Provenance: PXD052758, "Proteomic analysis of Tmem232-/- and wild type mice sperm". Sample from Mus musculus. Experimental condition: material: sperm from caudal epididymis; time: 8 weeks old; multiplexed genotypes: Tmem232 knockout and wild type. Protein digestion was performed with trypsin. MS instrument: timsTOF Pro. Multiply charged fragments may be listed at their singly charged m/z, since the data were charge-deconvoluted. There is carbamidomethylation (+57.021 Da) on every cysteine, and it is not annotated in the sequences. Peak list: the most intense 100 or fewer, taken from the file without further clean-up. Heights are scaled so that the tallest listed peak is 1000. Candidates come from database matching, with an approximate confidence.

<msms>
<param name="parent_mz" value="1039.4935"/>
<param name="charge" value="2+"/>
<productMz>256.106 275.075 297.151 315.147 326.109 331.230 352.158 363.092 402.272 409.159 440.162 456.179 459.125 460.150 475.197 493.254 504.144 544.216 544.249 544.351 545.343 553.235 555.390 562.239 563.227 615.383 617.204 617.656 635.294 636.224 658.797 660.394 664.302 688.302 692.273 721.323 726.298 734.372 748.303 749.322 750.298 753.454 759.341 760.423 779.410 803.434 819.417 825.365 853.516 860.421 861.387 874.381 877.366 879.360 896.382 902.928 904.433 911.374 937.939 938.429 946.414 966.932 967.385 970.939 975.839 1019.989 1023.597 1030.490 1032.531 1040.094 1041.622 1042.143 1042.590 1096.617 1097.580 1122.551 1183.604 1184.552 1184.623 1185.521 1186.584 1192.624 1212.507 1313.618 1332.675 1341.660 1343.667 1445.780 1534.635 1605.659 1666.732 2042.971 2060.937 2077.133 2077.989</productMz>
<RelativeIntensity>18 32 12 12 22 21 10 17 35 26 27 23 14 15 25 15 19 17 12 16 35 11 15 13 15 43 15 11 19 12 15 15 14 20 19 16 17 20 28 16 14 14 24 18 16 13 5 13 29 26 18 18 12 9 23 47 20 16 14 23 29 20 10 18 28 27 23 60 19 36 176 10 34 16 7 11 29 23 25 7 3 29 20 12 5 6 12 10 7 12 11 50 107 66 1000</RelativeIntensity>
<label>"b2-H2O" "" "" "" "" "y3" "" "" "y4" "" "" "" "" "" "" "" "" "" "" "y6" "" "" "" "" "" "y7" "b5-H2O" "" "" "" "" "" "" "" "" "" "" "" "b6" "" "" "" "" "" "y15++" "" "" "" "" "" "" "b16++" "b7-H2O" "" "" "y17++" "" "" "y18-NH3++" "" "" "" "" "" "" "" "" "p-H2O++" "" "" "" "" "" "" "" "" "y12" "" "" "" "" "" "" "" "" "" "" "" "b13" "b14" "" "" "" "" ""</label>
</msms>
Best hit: WSSCNIFSTQDHAAAAIAK
Confidence in the match: 0.90
Close rivals: n/a
Chemical formula: C90H136N26O29S
Monoisotopic mass: 2076.9687 Da
Backbone bonds with an ion: 9 of 18
Measured neutral mass: 2076.972 Da
Order not shown by the fragments: W1-S2, S3-C4, N5-I6, S8-H12, I17-K19